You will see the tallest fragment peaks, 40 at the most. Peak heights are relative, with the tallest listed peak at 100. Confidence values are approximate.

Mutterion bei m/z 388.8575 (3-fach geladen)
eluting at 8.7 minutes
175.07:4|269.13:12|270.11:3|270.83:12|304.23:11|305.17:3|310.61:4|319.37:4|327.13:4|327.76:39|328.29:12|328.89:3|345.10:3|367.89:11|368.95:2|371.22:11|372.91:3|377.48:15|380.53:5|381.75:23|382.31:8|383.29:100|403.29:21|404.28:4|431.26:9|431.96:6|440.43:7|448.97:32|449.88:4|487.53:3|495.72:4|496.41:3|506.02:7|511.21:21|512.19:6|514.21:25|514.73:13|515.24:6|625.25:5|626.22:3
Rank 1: HMLENHVER
Confidence: confident, 99%
Other candidates: n/a
Modified residues: none
Calculated monoisotopic mass: 1163.5506 Da
Explained intensity: 51%
Cleavages seen: 8 of 8
Species: Homo sapiens
Order not fixed by the main ion series: none
Matched peaks: {"175.07": "y(1)", "304.23": "y(2)", "403.29": "y(3)", "270.83": "y(4)(2+)", "327.76": "y(5)(2+)", "448.97": "y(7)(2+)", "514.21": "y(8)(2+)", "269.13": "b(2)", "382.31": "b(3)", "511.21": "b(4)", "625.25": "b(5)", "381.75": "b(6)(2+)", "431.26": "b(7)(2+)", "495.72": "b(8)(2+)", "404.28": "y(3) 13C", "512.19": "b(4) 13C", "626.22": "b(5) 13C"}

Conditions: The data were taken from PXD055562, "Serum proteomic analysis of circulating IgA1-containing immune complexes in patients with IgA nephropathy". Sample: Homo sapiens. The sample: material: blood serum; extract: monomeric IgA1 fraction. Cleaved with trypsin. Acquisition was done on LTQ Orbitrap Velos. Fragment tolerance: 0.5 m/z.